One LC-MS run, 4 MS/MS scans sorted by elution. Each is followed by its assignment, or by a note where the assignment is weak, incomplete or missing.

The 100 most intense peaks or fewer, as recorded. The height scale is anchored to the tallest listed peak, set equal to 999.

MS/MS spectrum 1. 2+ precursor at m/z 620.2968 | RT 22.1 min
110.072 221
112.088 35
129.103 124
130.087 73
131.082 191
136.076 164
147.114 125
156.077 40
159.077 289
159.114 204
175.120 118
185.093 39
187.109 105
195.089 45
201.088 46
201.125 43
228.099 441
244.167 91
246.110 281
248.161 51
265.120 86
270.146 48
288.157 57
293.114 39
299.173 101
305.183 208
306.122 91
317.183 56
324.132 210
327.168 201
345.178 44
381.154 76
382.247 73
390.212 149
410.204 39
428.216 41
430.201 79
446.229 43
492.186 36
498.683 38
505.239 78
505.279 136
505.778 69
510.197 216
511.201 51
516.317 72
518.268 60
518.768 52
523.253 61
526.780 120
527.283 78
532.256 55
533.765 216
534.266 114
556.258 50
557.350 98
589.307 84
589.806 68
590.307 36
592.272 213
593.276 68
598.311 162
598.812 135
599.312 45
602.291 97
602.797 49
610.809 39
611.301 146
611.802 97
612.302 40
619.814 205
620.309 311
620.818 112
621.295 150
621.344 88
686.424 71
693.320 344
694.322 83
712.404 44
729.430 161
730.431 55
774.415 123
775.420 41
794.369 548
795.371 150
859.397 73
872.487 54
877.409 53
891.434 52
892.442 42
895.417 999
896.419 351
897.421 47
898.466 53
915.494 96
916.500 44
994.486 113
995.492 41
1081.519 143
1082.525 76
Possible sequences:
#1 SASVTTTSN(deam)ASGR: 99%
Formula: C47H82N16O23
Order not shown by the fragments: S1-A2, A10-G12
Assignments: imm R-NH3 112.088; a2 131.082; b2 159.077; int. SV-CO 159.114; y1 175.120; int. SV 187.109; int. VT 201.125; b3-H2O 228.099; b3 246.110; int. SVT-H2O 270.146; int. SVT 288.157; a4 317.183; b4-H2O 327.168; b4 345.178; y4 390.212; b5-H2O 428.216; b5 446.229; y5 505.239; y11-H2O²⁺ 532.256; y6 592.272; y6+i 593.276; y7 693.320; y7+i 694.322; y8 794.369; y8+i 795.371; y9-H2O 877.409; y9 895.417; y9+i 896.419; y9+2i 897.421; y10 994.486; y10+i 995.492; y11 1081.519; y11+i 1082.525

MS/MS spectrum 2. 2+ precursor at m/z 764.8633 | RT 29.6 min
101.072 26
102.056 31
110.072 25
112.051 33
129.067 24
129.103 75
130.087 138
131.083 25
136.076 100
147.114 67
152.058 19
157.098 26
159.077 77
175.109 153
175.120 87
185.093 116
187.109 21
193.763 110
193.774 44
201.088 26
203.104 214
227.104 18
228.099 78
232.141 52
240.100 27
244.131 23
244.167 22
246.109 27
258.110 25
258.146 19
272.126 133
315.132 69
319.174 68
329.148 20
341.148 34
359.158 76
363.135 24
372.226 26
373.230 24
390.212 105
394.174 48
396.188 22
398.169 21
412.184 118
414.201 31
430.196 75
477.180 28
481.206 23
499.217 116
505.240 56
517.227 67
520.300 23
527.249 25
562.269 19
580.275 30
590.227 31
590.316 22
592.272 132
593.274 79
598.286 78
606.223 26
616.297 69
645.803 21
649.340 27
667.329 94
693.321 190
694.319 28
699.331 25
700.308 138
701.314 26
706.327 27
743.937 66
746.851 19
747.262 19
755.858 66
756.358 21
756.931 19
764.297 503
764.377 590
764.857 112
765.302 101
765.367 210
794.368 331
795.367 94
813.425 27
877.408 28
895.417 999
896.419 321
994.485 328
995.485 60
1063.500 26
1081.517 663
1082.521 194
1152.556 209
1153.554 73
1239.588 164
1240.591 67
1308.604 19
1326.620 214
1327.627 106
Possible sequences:
#1 TTSSASVTTTSN(deam)ASGR: 99%
Formula: C58H101N19O29
Order not shown by the fragments: none
Assignments: int. SA-CO 131.083; int. SA 159.077; a2 175.109; y1 175.120; b2-H2O 185.093; int. SV 187.109; b2 203.104; int. SSA-H2O 228.099; y2 232.141; int. SSA 246.109; int. ASV 258.146; b3-H2O 272.126; y3 319.174; b4-H2O 359.158; y4 390.212; b5-H2O 430.196; y5 505.240; b6-H2O 517.227; y6 592.272; y6+i 593.274; b7-H2O 616.297; y7 693.321; y7+i 694.319; parent-H2O²⁺ 755.858; parent-H2O²⁺+i 756.358; parent²⁺ 764.857; y8 794.368; y8+i 795.367; y9-H2O 877.408; y9 895.417; y9+i 896.419; y10 994.485; y10+i 995.485; y11-H2O 1063.500; y11 1081.517; y11+i 1082.521; y12 1152.556; y12+i 1153.554; y13 1239.588; y13+i 1240.591; y14-H2O 1308.604; y14 1326.620; y14+i 1327.627

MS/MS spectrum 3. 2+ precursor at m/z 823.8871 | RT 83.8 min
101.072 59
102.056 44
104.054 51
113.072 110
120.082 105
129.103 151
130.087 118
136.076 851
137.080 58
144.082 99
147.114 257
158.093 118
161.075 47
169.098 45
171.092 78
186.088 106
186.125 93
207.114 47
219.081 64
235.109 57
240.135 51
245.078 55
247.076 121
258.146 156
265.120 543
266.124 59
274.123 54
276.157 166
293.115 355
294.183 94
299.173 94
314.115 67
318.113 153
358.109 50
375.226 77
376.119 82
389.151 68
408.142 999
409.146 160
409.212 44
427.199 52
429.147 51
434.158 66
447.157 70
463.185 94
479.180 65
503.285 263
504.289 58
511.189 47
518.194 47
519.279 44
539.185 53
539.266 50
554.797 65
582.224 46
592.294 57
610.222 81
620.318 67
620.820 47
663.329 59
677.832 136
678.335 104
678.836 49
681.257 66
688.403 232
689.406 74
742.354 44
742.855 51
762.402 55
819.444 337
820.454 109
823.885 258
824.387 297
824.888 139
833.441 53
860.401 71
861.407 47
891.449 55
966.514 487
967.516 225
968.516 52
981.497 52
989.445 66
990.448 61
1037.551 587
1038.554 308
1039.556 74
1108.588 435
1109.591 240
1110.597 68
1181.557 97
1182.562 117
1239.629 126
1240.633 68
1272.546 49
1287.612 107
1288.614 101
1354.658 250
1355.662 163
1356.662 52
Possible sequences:
#1 YEDMAAFMKGAVEKG: 99%
Formula: C72H111N17O23S2
Order not shown by the fragments: K9-G10, A11-G15
Assignments: imm E 102.056; imm M 104.054; imm F 120.082; imm Y 136.076; imm Y+i 137.080; y2-H2O 186.125; int. DM-CO 219.081; int. EK-H2O 240.135; int. ED 245.078; int. DM 247.076; int. EK 258.146; a2 265.120; a2+i 266.124; int. MAA 274.123; b2 293.115; int. DMA 318.113; int. EDM-H2O 358.109; int. EDM 376.119; int. DMAA 389.151; b3 408.142; b3+i 409.146; int. EDMA 447.157; y5 503.285; y5+i 504.289; a4 511.189; y10²⁺ 519.279; b4 539.185; y11²⁺ 554.797; a5 582.224; b5 610.222; y12²⁺ 620.318; y12²⁺+i 620.820; y13²⁺ 677.832; y13²⁺+i 678.335; y13²⁺+2i 678.836; b6 681.257; y7 688.403; y7+i 689.406; y14²⁺ 742.354; y14²⁺+i 742.855; y8 819.444; y8+i 820.454; parent²⁺ 823.885; parent²⁺+i 824.387; parent²⁺+2i 824.888; y9 966.514; y9+i 967.516; y9+2i 968.516; y10 1037.551; y10+i 1038.554; y10+2i 1039.556; y11 1108.588; y11+i 1109.591; y11+2i 1110.597; y12 1239.629; y12+i 1240.633; y13 1354.658; y13+i 1355.662; y13+2i 1356.662

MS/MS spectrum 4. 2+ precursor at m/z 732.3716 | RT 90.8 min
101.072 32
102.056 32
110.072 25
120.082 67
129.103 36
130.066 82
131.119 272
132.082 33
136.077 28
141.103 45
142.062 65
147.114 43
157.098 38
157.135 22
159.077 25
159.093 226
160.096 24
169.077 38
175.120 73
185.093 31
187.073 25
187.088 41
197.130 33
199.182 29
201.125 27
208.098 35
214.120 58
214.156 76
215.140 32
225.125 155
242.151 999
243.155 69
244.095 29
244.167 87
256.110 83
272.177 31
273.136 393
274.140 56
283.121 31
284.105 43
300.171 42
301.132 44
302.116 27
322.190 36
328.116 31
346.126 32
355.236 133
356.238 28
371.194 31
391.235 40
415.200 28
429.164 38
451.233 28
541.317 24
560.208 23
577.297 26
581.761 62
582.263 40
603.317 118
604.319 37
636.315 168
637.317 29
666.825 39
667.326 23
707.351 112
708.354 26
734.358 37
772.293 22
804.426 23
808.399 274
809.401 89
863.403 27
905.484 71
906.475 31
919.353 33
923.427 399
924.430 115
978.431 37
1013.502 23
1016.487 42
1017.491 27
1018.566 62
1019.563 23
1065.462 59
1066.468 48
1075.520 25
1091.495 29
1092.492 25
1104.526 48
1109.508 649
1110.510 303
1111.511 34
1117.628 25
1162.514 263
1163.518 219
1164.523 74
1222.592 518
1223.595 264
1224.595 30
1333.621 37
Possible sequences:
#1 LQIWDTAGQERF: 55%
#2 LQLWDTAGQERF: 20%
#3 IQLWDTAGQERF: 20%
These differ only by I and L, which have the same mass.
Assignments (first sequence): imm Q 101.072; imm E 102.056; imm F 120.082; imm W 159.093; imm W+i 160.096; a2 214.156; b2-NH3 225.125; b2 242.151; b2+i 243.155; int. IW-CO 272.177; int. IW 300.171; int. WD 302.116; y2 322.190; b3 355.236; b3+i 356.238; int. IWD 415.200; y3 451.233; b4 541.317; y5 636.315; y5+i 637.317; y11-H2O²⁺ 666.825; y11-H2O²⁺+i 667.326; y6 707.351; y6+i 708.354; y7 808.399; y7+i 809.401; y8 923.427; y8+i 924.430; b9 1013.502; y9-H2O 1091.495; y9-H2O+i 1092.492; y9 1109.508; y9+i 1110.510; y9+2i 1111.511; y10 1222.592; y10+i 1223.595; y10+2i 1224.595; y11-NH3 1333.621

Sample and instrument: Source species: Homo sapiens. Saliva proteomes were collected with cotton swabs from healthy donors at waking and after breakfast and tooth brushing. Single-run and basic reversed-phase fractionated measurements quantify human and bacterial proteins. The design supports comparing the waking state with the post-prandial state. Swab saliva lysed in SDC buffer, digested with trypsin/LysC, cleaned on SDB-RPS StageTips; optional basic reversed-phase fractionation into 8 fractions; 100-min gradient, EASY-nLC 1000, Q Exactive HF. Sample details: material: saliva; clinical group: healthy; fraction: 5. Fragmentation mode: HCD.